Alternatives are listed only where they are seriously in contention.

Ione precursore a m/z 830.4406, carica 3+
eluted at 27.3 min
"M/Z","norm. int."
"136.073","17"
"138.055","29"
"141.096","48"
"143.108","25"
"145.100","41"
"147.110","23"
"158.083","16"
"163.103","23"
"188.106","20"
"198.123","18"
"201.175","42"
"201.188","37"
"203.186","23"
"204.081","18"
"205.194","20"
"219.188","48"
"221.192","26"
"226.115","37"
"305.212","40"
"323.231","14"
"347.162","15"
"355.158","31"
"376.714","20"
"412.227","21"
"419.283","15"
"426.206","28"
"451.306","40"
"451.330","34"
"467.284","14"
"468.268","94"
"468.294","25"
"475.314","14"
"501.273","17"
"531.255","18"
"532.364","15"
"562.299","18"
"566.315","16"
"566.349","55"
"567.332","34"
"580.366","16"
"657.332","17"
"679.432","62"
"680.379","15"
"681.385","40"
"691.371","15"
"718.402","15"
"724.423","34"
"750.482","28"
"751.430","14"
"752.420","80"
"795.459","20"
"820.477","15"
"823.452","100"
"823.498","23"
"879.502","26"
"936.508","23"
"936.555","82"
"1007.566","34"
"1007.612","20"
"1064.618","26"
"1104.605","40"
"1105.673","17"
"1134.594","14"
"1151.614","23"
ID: [iTRAQ8plex]-YVNAALAGSM[Oxidation]SPQEALDK[iTRAQ8plex] 99%
Modified residues: an iTRAQ 8-plex tag on the N-terminus, oxidation on M10 and an iTRAQ 8-plex tag on K18 | Precursor error: -3.7 ppm | Share of listed intensity explained: 45% | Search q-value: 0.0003 | Source protein: Transcriptional antiterminator (TEU_03510, A0A097QSR1) | Precursor neutral mass: 2488.300 Da | Residues the ladder does not order: M10-S11, P12-Q13, E14-A15, D17-K18
Ion assignments:
136.073 Y immonium
305.212 cleaved tag
355.158 internal PQE
468.268 b1
566.349 y2
567.332 b2
679.432 y3
681.385 b3
724.423 a4
752.420 b4
795.459 a5
823.452 b5
879.502 y5
936.555 b6
1007.566 b7
1064.618 b8
1104.605 y7
1134.594 b9-NH3
1151.614 b9

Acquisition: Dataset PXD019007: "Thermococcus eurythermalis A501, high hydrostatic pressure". The sample was obtained from Thermococcus eurythermalis. Cells lysed in urea/thiourea/CHAPS, reduced, alkylated, acetone precipitated, trypsin digested, 8-plex iTRAQ labelled, pooled, SCX fractionated into 20 fractions; nano-LC C18 35 min gradient, TripleTOF 5600 IDA. The sample: strain: A501; material: cells; medium: Thermococcales rich medium; genome: CP008887-CP008888. Enzyme used for proteolysis: trypsin. Spectrometer: TripleTOF 5600.